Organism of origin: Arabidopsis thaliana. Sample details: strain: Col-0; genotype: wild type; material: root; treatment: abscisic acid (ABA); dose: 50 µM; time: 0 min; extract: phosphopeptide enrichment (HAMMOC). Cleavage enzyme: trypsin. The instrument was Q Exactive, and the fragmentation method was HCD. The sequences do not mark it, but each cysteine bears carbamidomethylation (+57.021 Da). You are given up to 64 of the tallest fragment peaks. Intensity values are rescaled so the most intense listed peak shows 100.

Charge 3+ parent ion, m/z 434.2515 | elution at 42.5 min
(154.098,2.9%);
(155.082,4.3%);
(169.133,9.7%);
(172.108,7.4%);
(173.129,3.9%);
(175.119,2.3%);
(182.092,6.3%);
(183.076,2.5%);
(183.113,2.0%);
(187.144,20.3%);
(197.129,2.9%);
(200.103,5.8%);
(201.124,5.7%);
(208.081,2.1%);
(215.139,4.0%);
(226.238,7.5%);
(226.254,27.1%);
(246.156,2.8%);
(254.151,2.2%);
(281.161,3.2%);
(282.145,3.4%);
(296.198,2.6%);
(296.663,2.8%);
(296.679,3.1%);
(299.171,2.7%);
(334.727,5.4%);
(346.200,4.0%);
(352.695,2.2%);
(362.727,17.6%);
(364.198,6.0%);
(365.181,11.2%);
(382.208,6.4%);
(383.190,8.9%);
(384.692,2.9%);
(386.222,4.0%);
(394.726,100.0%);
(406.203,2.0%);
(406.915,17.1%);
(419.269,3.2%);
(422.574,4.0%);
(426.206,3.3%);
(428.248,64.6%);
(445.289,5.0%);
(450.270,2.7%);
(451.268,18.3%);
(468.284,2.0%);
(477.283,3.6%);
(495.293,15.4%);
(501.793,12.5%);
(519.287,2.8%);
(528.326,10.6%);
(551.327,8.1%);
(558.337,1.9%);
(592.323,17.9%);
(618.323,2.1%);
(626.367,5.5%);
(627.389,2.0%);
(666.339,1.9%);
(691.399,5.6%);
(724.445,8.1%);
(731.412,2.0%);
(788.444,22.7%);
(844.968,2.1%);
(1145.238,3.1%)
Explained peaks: [(175.119, "y1 +R"), (246.156, "y2 +A"), (445.289, "y4 +AK"), (592.323, "y5 +M[+15.9949]"), (296.663, "y5²⁺"), (346.200, "y6²⁺ +V"), (788.444, "y7 +P"), (394.726, "y7²⁺"), (451.268, "y8²⁺ +I"), (501.793, "y9²⁺ +T"), (551.327, "y10²⁺ +V"), (200.103, "b2 +QA"), (299.171, "b3 +V"), (528.326, "y5-CH4SO"), (724.445, "y7-CH4SO"), (362.727, "y7-CH4SO²⁺"), (419.269, "y8-CH4SO²⁺"), (182.092, "b2-H2O"), (183.076, "b2-NH3"), (281.161, "b3-H2O"), (282.145, "b3-NH3"), (382.208, "b4-H2O"), (383.190, "b4-NH3"), (495.293, "b5-H2O"), (172.108, "a2"), (428.248, "p-H2O³⁺"), (169.133, "internal-PV-CO"), (173.129, "internal-VT-CO"), (183.113, "internal-VT-H2O"), (187.144, "internal-TI-CO"), (197.129, "internal-PV"), (201.124, "internal-VT"), (215.139, "internal-TI")]
Possible sequences:
  QAVTIPVM[+15.9949]AKAR (prob. 0.99)
Formula: C56H101N17O16S; Monoisotopic mass: 1299.7333 Da; Backbone bonds with an ion: 9 of 11; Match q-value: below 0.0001; Measured neutral mass: 1299.733 Da